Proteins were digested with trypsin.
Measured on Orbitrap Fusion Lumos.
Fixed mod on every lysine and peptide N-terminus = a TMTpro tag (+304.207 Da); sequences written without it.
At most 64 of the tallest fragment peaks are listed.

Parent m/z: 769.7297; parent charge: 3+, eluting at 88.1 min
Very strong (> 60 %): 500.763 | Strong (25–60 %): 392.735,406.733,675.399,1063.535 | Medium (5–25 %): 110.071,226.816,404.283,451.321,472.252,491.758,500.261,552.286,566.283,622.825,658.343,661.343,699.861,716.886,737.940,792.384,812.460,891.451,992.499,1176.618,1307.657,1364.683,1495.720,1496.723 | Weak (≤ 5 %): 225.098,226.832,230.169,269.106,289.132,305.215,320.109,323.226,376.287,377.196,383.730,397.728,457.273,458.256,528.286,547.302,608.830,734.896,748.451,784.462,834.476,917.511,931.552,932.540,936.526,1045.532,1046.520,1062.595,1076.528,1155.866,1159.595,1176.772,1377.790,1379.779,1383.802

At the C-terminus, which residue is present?
It is arginine (R).

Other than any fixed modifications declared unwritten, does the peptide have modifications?
None to report.

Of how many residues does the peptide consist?
19 residues in total.

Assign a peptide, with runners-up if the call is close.
* VVGDHMGMLATVMNGLAMR, probability 99%

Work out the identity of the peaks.
b7^2 (500.763) | b5^2 (406.733) | b4 (675.399) | y10 (1063.535) | imm H (110.071) | b8^2 (566.283) | y9 (992.499) | y13 (1364.683) | y11 (1176.618) | y7 (792.384) | b6^2 (472.252) | y8 (891.451) | b5 (812.460) | b9^2 (622.825) | b1 (404.283) | y6 (661.343) | b11-H2O^2 (699.861) | y14 13C (1496.723) | b7-H2O^2 (491.758) | b10^2 (658.343) | y12 (1307.657) | y14 (1495.720) | y5 (547.302) | b5-H2O^2 (397.728) | a5 (784.462) | whole tag (305.215) | a1 (376.287) | y10-H2O (1045.532) | int(MGM) (320.109) | y3 (377.196) | y2-NH3 (289.132) | y10-NH3 (1046.520) | int(HM) (269.106) | y11-NH3 (1159.595)

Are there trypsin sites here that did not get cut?
Count: 0.